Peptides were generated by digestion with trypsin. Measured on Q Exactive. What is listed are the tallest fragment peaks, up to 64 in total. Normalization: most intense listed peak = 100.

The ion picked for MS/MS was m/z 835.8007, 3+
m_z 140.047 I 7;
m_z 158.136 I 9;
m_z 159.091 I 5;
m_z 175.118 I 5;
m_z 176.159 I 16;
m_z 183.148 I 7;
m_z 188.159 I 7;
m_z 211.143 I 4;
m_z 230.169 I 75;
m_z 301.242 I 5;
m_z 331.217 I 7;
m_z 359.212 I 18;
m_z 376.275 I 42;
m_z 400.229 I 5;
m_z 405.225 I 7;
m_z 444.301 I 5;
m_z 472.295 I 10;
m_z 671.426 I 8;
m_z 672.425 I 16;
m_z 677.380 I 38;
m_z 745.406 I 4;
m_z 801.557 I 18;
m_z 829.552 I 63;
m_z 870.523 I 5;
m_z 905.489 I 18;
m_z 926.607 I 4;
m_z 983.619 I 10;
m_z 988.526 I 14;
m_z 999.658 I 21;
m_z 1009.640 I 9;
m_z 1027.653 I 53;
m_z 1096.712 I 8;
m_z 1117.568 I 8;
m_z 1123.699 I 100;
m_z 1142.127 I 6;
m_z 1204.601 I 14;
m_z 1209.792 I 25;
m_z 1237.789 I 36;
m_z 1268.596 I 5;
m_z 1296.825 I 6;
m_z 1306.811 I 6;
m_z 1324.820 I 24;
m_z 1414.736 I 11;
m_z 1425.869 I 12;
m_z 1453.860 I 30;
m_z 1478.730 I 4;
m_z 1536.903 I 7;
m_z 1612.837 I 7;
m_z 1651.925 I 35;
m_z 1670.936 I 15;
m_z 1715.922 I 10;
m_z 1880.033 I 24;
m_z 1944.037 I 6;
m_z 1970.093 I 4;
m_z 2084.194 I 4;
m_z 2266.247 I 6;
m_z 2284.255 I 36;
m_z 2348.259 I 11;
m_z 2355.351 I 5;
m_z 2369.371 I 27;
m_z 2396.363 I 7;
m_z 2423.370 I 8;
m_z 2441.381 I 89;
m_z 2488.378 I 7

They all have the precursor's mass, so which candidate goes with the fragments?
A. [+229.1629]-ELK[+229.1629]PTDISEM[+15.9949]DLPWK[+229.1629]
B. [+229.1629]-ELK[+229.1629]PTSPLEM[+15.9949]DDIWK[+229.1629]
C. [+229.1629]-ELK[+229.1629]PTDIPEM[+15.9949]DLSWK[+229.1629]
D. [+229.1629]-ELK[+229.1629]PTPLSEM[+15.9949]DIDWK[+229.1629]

[+229.1629]-ELK[+229.1629]PTPLSEM[+15.9949]DIDWK[+229.1629], listed as D.

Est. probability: 0.99
Fragment assignments:
* 230.169 = cleaved tag
* 829.552 = b3
* 1027.653 = b5
* 376.275 = y1
* 677.380 = y3
* 1237.789 = b7
* 1651.925 = b11-CH4SO
* 1453.860 = b9
* 1209.792 = a7
* 1880.033 = b13-CH4SO
* 1324.820 = b8
* 999.658 = a5
* 801.557 = a3
* 359.212 = b1
* 905.489 = y5
* 1204.601 = y8-CH4SO
* 988.526 = y6-CH4SO
* 1425.869 = a9
* 1414.736 = y10-CH4SO
* 472.295 = b2
* 1715.922 = b11
* 1009.640 = b5-H2O
* 1117.568 = y7-CH4SO
* 331.217 = a1
* 1612.837 = y12-CH4SO
* 1536.903 = b10-CH4SO
* 1944.037 = b13
* 1296.825 = a8
* 1306.811 = b8-H2O
* 444.301 = a2
* 159.091 = imm. W
* 1268.596 = y8
* 1478.730 = y10
* 1970.093 = y13-CH4SO
* 926.607 = b4